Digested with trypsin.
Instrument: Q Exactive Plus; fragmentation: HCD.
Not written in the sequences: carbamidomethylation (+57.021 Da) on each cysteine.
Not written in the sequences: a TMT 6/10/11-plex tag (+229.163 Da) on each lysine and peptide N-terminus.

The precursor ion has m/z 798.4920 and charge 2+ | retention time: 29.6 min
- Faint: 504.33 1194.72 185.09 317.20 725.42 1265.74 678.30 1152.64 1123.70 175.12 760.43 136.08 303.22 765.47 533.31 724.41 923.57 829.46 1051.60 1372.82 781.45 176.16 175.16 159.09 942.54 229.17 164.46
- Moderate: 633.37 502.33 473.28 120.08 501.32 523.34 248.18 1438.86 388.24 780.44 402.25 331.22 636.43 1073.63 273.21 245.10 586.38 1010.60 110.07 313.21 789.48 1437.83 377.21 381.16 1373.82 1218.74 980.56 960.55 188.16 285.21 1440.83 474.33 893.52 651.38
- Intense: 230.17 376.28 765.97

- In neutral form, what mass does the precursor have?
  The m/z less the proton mass (1.00728), all multiplied by 2, is 1594.969 Da.

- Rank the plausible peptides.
  TAAISSSLLFK - very high

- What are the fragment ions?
  Imm-F (120.08), tag ion (230.17), a1 (303.22), b1 (331.22), y1 (376.28), b2 (402.25), b3 (473.28), y2 (523.34), b4 (586.38), y3 (636.43), b6 (760.43), parent-H2O(2+) (789.48), b7-H2O (829.46), y6 (923.57), b8-H2O (942.54), b8 (960.55), y7 (1010.60), b9 (1073.63), y8 (1123.70), y9 (1194.72)

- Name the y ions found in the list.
  y1, y2, y3, y6, y7, y8 and y9.

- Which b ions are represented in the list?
  b1, b2, b3, b4, b6, b8 and b9.

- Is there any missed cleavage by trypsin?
  Missed sites: 0.

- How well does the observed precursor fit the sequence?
  From the calculated m/z, 798.4923, an error of -0.3 ppm follows.